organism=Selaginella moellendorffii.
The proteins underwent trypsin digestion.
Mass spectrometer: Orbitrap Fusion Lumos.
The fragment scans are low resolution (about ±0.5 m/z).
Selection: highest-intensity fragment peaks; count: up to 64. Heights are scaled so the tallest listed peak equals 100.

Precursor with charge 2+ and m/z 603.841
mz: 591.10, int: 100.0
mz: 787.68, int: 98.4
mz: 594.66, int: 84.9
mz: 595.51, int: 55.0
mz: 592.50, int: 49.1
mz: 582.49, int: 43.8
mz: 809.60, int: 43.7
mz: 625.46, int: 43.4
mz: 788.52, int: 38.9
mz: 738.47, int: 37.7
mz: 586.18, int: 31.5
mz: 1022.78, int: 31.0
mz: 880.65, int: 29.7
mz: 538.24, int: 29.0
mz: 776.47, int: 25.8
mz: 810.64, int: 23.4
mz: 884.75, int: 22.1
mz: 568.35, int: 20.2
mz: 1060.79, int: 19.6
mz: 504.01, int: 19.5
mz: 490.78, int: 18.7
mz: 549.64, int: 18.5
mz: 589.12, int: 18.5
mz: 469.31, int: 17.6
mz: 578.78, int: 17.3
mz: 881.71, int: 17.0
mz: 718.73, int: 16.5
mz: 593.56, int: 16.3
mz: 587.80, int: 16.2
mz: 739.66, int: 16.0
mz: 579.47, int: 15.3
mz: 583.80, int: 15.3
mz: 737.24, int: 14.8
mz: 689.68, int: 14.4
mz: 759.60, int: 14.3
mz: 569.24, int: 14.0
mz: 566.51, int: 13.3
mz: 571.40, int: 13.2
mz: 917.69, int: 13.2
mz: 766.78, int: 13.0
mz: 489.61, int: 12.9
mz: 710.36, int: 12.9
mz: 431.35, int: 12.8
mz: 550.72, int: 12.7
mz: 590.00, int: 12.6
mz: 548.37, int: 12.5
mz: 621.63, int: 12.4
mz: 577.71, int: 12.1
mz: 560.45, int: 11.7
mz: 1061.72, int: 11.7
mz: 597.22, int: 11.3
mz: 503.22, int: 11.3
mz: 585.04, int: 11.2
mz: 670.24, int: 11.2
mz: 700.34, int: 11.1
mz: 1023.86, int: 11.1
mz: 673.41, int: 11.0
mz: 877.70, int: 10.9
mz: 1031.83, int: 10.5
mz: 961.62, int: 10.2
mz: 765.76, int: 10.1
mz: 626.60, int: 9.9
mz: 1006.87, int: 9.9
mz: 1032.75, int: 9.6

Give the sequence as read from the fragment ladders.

The precursor's neutral mass is 1205.667 Da, given m/z 603.841 and charge 2+.

y fragments, read from the C-terminus, starting with one water and one proton (19.018):
y? 538.24: +519.22 = an unread stretch
y? 625.46: +87.22 = S
y? 738.47: +113.01 = L/I
y? 809.60: +71.13 = A
y? 880.65: +71.05 = A
y? 1022.78: +142.13 = a gap consistent with A + A
Step from the final y ion to the whole peptide (MH+): 183.89 = maybe A + L/I, or P + S; order not shown

b series from the N-terminal end, starting value H+ (1.007):
b? 469.31: +468.30 = an unread stretch
b? 582.49: +113.18 = L/I
b? 961.62: +379.13 = an unread stretch
b? 1060.79: +99.17 = V
The gap from the last b ion to the whole peptide (MH+, less water) is 127.87, which corresponds to K/Q

b 961.62 plus y 538.24 differs from the neutral mass plus two protons by 292.18 = maybe E + Y; order not shown

Putting the steps together: [183.89][142.13]AALS[292.18]V(K/Q). This is not a full sequence. L stands for leucine or isoleucine, which have the same mass.

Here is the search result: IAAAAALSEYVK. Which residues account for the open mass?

183.89: IA, 184.121 by calculation
142.13: AA, 142.074 by calculation
292.18: EY, 292.106 by calculation
Whole peptide: calculated 1205.666 Da, measured 1205.667.

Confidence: 99%
Fragment annotation: 469.31 (b6), 538.24 (y4), 582.49 (b7), 594.66 (precursor-H2O²⁺), 625.46 (y5), 626.60 (y5 isotope), 738.47 (y6), 739.66 (y6 isotope), 809.60 (y7), 810.64 (y7 isotope), 880.65 (y8), 881.71 (y8 isotope), 961.62 (b10), 1022.78 (y10), 1023.86 (y10 isotope), 1060.79 (b11), 1061.72 (b11 isotope)